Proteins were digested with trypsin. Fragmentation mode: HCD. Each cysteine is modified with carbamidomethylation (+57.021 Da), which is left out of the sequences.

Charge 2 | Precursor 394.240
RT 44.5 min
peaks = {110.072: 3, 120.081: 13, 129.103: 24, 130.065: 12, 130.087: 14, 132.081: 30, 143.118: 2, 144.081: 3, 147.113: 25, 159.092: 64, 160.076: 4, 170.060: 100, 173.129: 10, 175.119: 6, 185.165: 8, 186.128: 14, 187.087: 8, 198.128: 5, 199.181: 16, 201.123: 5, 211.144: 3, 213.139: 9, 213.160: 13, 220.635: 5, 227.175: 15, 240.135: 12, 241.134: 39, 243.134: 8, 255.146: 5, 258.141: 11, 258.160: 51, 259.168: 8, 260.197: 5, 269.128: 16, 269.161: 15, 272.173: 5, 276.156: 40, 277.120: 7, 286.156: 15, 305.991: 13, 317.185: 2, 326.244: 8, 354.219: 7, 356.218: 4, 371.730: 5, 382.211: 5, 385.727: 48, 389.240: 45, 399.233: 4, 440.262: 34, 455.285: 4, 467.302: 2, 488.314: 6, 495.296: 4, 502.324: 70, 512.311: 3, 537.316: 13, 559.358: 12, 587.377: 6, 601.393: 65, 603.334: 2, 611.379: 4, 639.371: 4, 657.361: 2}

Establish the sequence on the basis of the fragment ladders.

The precursor ion at m/z 394.240 carries charge 2+, so its neutral mass is 786.465 Da.

The y series goes from the C-terminus, and its starting value is water plus a proton (19.018):
y1 147.113: +128.095 = K
y2 276.156: +129.043 = E
y3 389.240: +113.084 = L/I
y4 502.324: +113.084 = L/I
y5 601.393: +99.069 = V
From the final y ion to the whole peptide (MH+): 186.08 = W

WVILEK is the matched peptide, and its calculated mass is 786.464 Da. The masses do not tell L from I, so that choice is not read from the ladders.

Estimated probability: 0.99
Explained peaks:
* 129.103 = y1-18
* 130.087 = y1-17
* 147.113 = y1
* 159.092 = Imm-W
* 185.165 = internal VI-28
* 199.181 = internal IL-28
* 213.160 = internal VI
* 227.175 = internal IL
* 243.134 = internal LE
* 258.160 = a2
* 276.156 = y2
* 286.156 = b2
* 326.244 = internal VIL
* 356.218 = internal ILE
* 385.727 = p-17^2+
* 389.240 = y3
* 455.285 = internal VILE
* 502.324 = y4
* 601.393 = y5